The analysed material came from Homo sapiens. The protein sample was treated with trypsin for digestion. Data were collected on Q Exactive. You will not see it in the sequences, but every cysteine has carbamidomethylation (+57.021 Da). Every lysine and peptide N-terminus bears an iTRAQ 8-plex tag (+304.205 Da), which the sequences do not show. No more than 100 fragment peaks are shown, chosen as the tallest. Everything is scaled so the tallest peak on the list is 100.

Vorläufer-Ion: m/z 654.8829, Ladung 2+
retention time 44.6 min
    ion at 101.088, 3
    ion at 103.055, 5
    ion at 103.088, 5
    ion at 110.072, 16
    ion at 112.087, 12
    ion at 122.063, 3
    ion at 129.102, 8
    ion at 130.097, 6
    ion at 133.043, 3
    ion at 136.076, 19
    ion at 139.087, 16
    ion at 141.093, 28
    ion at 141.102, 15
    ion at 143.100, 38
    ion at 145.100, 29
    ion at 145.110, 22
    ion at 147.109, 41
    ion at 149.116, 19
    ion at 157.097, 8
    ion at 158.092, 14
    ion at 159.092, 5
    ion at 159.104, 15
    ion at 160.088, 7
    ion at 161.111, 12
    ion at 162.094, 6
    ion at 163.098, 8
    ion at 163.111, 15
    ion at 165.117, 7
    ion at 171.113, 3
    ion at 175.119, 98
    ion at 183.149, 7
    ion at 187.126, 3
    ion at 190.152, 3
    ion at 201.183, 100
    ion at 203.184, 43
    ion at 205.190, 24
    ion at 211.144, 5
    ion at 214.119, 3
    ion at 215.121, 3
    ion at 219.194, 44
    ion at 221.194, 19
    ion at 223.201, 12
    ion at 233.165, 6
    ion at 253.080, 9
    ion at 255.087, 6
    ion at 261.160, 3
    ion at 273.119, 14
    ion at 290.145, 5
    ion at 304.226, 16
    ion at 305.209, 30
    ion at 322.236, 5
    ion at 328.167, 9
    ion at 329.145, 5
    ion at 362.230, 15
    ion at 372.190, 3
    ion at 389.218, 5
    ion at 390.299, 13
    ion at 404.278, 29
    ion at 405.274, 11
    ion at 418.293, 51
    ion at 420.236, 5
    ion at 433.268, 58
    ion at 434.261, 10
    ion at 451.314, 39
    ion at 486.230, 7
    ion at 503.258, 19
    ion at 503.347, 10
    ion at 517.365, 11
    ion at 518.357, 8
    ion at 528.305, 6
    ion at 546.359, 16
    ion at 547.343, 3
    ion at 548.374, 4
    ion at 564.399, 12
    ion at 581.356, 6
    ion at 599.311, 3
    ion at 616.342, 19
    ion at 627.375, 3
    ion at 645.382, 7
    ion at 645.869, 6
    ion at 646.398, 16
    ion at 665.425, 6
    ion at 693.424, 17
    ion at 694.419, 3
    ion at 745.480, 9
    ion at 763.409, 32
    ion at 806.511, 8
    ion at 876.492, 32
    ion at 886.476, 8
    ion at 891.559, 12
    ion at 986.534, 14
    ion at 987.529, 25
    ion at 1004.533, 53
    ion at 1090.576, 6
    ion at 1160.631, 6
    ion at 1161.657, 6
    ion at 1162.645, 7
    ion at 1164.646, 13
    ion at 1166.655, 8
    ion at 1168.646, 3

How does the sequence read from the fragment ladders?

Converting the precursor at m/z 654.8829 (2+) to neutral mass gives 1307.751 Da.

Here is the y series, read from the C-terminus and starting from water plus a proton (19.018):
y1 175.119: +156.101 = R
y2 290.145: +115.026 = D
y3 389.218: +99.073 = V
y? 503.258: +114.040 = possibly N, or G + G
y? 616.342: +113.084 = L/I
y? 763.409: +147.067 = F
y? 876.492: +113.083 = L/I
Delta mass, final y ion to intact peptide (MH+): 432.27 = Q with the terminal +304.21

b-ion ladder, read starting at the N-terminus, from a single proton (1.007):
b1 433.268: +432.261 = Q with the terminal +304.21
b2 546.359: +113.091 = L/I
b3 693.424: +147.065 = F
b4 806.511: +113.087 = L/I

Reading, N- to C-terminus: QLFL[114.040]VDR (unresolved stretches are given as masses). L stands for leucine or isoleucine, which have the same mass.

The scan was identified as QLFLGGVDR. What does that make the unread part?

The gap of 114.040 is GG, calculated 114.043.
Whole peptide: calculated 1307.750 Da, measured 1307.751.

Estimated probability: 99%
Ions assigned:
mz,ion
112.087,Imm-R-17
158.092,y1-17
175.119,y1
214.119,internal GGV
273.119,y2-17
290.145,y2
329.145,internal GGVD
372.190,y3-17
389.218,y3
405.274,a1
433.268,b1
486.230,y5-17
503.258,y5
518.357,a2
546.359,b2
599.311,y6-17
616.342,y6
645.869,parent-18^2
665.425,a3
693.424,b3
763.409,y7
806.511,b4
876.492,y8